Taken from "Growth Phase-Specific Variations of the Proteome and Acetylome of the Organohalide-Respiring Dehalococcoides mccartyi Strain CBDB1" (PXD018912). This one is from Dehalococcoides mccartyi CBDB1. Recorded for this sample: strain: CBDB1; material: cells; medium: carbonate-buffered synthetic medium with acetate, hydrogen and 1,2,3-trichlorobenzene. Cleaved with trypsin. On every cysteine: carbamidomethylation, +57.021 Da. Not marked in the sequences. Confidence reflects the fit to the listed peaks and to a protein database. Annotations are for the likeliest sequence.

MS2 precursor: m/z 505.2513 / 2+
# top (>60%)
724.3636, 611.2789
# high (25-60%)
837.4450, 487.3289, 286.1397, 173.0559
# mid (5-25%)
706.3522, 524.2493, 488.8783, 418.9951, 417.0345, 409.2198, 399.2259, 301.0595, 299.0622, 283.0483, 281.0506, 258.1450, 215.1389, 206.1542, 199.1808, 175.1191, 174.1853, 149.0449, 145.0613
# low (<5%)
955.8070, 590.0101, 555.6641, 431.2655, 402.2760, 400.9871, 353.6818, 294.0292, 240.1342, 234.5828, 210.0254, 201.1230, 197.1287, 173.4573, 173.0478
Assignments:
y1 +R	175.1191
y3 +YA	409.2198
y4 +D	524.2493
y5 +S	611.2789
y6 +L	724.3636
y7 +I	837.4450
b1 +(+43.01)-E	173.0559
b2 +I	286.1397
b3 +L	399.2259
y6-H2O	706.3522
y6-H2O(2+)	353.6818
a1	145.0613
a2	258.1450
int. LS	201.1230
Match: (+43.01)-EILSDYAR, probability 0.90
Mods: carbamylation on the N-terminus; Elemental formula: C43H68N12O16; Precursor error: +0.4 ppm; Matched intensity: 67%; Bond coverage: 6 of 7; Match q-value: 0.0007; Order not shown by the fragments: Y6-A7